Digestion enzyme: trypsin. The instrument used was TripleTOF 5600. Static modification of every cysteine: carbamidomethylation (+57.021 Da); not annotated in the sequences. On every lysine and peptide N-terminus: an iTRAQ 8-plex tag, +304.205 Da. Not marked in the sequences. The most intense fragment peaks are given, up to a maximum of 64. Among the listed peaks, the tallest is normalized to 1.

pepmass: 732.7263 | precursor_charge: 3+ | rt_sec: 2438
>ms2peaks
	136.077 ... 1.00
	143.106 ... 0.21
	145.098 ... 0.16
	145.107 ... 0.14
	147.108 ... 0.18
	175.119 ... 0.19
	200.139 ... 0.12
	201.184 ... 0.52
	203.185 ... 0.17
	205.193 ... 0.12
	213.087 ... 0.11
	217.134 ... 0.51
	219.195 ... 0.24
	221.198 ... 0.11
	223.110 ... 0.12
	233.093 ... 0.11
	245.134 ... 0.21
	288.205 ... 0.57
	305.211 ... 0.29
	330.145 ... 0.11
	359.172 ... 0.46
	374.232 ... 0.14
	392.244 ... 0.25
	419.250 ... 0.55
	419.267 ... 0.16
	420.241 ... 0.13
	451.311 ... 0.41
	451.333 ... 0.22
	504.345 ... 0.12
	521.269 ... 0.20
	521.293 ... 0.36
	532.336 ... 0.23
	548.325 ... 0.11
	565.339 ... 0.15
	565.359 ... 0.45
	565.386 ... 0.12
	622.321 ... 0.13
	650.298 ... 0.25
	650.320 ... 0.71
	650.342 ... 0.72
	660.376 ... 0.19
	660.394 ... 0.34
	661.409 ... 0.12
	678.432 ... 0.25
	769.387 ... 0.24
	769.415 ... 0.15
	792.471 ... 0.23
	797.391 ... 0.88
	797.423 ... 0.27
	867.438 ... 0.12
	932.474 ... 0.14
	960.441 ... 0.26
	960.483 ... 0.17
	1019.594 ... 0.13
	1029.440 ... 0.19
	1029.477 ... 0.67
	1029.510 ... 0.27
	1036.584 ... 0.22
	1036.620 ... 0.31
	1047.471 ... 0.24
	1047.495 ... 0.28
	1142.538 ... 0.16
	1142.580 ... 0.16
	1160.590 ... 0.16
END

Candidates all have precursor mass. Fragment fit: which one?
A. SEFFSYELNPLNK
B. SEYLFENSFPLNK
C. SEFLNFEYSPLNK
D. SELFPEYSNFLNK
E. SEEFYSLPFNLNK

Option E: SEEFYSLPFNLNK. Looking at matched b and y ions, we get 4 for A, 5 for B, 4 for C, 4 for D and 9 for E.

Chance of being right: 99%
Fragment annotation:
136.077: imm. Y
797.391: b4
650.320: b3
1029.477: b6-H2O
359.172: internal PFN
565.359: y2
451.311: y1
521.293: b2
1036.620: y6
305.211: intact tag
1047.495: b6
392.244: b1
1160.590: b7
1142.580: b7-H2O
1019.594: y6-NH3
661.409: y3-NH3
548.325: y2-NH3